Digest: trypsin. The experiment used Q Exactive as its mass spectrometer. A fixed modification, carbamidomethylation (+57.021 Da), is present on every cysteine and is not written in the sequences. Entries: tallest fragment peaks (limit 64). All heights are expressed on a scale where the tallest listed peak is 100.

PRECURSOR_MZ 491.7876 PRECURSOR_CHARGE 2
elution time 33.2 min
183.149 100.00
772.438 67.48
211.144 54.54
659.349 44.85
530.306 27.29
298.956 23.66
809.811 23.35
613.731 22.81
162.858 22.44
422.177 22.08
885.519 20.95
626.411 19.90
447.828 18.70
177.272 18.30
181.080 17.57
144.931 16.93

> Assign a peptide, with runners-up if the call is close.
- PIIEQVGAR (near certain)

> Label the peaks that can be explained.
a2 (183.149); b2 (211.144); y5 (530.306); y6 (659.349); y7 (772.438); y8 (885.519)

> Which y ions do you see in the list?
y5, y6, y7 and y8.

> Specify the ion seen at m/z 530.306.
The signal at m/z 530.306 corresponds to y5, namely the last 5 residues (QVGAR), charge 1+.